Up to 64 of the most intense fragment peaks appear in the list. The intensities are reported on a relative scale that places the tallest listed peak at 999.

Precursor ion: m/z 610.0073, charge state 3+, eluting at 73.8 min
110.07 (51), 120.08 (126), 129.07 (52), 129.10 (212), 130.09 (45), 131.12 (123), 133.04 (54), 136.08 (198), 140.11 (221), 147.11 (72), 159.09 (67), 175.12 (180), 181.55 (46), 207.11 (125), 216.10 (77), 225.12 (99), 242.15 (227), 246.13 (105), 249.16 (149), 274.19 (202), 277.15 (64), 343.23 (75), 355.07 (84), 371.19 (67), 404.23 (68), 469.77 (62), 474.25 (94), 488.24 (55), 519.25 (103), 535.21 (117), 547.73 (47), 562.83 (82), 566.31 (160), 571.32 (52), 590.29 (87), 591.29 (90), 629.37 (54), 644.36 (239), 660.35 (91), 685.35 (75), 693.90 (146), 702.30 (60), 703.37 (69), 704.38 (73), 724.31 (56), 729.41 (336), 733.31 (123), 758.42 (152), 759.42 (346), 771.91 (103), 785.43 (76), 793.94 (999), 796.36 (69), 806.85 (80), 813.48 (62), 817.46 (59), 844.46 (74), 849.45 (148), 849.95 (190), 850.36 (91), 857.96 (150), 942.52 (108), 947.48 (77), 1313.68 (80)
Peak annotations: 175.12 (y1 +R), 274.19 (y2 +V), 571.32 (y5 +PAE), 562.83 (y9++), 644.36 (y10++ +Y), 693.90 (y11++ +V), 729.41 (y12++ +A), 793.94 (y13++ +E), 857.96 (y14++ +Q), 242.15 (b2 +IQ), 371.19 (b3 +E), 277.15 (y5-H2O++), 785.43 (y13-NH3++), 849.45 (y14-NH3++), 225.12 (b2-NH3), 136.08 (imm Y), 849.95 (y14-NH3++ iso1)
Call: IQEAVYK(prop)NVRPAEVR [0.85]
Modifications: propionylation on K7 | Explained intensity: 44% | Bond coverage: 9 of 14 | From protein: Nuclear pore membrane glycoprotein 210 (NUP210, Q8TEM1) | Location: 222-236 | Taxon: Homo sapiens | Measured neutral mass: 1827.000 Da

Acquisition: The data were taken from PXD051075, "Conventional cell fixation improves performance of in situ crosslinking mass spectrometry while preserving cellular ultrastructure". The study's record names Escherichia coli and Homo sapiens. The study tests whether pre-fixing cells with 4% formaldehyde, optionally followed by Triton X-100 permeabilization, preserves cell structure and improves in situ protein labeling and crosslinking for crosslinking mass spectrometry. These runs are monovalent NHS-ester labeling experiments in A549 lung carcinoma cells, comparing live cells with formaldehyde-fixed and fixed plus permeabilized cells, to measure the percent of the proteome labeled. The peptides result from digestion with trypsin. Peptides were fragmented with HCD and the spectra were recorded on Orbitrap Eclipse.